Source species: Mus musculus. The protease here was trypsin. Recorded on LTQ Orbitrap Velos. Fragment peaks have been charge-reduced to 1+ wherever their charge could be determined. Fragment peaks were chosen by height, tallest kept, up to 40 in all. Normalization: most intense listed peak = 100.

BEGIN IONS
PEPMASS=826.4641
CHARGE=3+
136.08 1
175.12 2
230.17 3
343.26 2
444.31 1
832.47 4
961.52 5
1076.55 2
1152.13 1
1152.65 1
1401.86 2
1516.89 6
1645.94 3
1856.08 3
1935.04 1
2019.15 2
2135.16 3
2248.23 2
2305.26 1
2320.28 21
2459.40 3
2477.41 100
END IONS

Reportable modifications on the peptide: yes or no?
Yes, list a TMT 6/10/11-plex tag on the N-terminus and a TMT 6/10/11-plex tag on K7.

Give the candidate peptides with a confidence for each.
(+229.16)-LTVSWLK(+229.16)DDEPLYIGNR
Conf.: firm
Alternative assignments: -

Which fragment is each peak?
175.12 is y1 +R, 832.47 is y7, 961.52 is y8 +E, 1076.55 is y9 +D, 1935.04 is y14, 2135.16 is y16 +TV, 343.26 is b1 +(+229.16)-L, 444.31 is b2 +T, 1401.86 is b8, 1516.89 is b9 +D, 1645.94 is b10 +E, 1856.08 is b12 +PL, 2019.15 is b13 +Y, 2477.41 is prec, 136.08 is immonium Y, 230.17 is cleaved tag

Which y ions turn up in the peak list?
y1, y7, y8, y9, y14 and y16.

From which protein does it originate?
Neurofascin (Nfasc, Q810U3), residues 553 to 569.

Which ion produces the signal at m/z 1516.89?
That's b9 at m/z 1516.89, in other words the first 9 residues (LTVSWLKDD), charge 1+.